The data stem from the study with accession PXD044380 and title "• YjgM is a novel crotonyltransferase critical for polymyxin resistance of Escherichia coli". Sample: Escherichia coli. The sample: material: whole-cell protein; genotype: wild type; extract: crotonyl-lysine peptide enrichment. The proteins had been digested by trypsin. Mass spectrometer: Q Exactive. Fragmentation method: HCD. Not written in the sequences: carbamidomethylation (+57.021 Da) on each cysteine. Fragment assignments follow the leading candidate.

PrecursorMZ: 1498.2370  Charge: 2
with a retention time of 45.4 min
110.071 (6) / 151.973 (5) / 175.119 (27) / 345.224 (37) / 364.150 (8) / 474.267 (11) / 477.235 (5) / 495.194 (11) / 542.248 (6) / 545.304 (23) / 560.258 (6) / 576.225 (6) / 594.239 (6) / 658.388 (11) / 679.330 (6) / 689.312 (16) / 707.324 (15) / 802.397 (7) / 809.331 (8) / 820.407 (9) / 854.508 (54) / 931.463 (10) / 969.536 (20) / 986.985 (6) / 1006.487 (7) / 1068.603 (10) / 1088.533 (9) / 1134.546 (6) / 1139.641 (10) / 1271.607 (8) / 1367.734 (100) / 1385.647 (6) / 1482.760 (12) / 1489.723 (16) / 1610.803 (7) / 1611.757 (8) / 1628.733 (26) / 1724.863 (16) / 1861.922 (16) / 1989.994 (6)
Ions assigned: Imm-H (110.071) | y1 (175.119) | y3 (345.224) | internal-SEF (364.150) | y4 (474.267) | internal-SEFL (477.235) | internal-HNQD (495.194) | b5-H2O (542.248) | y5 (545.304) | b5 (560.258) | y6 (658.388) | a6 (679.330) | b6-H2O (689.312) | b6 (707.324) | b7-H2O (802.397) | b7 (820.407) | y7 (854.508) | y16²⁺ (931.463) | y8 (969.536) | y17-NH3²⁺ (986.985) | b8 (1006.487) | y9 (1068.603) | y18²⁺ (1088.533) | b9 (1134.546) | y10 (1139.641) | b10 (1271.607) | y12 (1367.734) | b11 (1385.647) | y13 (1482.760) | precursor-NH3²⁺ (1489.723) | b13 (1628.733) | y15 (1724.863) | y16 (1861.922) | y17 (1989.994)
Top candidate: ITESEFLWQHNQDPMAVDK(cr)LAEGIR (99%)
Modifications: crotonylation on K19
Calculated mass: 2994.4546 Da
Share of listed intensity explained: 93%
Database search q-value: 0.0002
Protein's organism: Escherichia coli
Residues whose order the peaks leave open: I1-E5, P14-M15, G23-I24